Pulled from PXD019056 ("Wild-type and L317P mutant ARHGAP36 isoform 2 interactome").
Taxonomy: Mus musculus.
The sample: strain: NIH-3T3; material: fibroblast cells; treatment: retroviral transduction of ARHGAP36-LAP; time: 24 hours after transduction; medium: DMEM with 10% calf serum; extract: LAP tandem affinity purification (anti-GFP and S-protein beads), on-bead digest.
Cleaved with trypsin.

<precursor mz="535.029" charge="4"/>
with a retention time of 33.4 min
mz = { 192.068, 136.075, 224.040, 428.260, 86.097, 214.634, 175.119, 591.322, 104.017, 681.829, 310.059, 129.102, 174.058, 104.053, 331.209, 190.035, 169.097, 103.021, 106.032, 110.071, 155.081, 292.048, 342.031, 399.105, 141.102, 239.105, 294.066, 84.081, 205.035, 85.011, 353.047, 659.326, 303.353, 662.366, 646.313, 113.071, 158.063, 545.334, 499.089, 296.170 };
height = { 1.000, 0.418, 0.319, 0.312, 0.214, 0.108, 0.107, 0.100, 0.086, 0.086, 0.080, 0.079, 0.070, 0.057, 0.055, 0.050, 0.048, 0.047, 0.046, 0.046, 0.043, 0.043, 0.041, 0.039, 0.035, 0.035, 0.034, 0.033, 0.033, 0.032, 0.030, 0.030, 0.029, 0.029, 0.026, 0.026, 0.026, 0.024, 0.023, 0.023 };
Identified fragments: 175.119 = y1 | 331.209 = y3 | 428.260 = y4 | 214.634 = y4 2+ | 591.322 = y5 | 296.170 = y5 2+ | 662.366 = y6 | 169.097 = b2 | 681.829 = b13 2+ | 141.102 = a2 | 155.081 = int(PG) | 84.081 = K-NH3 immonium | 86.097 = L/I immonium | 104.053 = M immonium | 110.071 = H immonium | 136.075 = Y immonium
Top candidate: APMKEVNVHGQGNLAYPGVR - 90%
Chemical formula: C93H149N29O27S | Monoisotopic mass: 2136.0898 Da | Explained intensity: 43% | Backbone bonds with an ion: 7 of 19 | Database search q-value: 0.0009 | Termini: one end was not made by the enzyme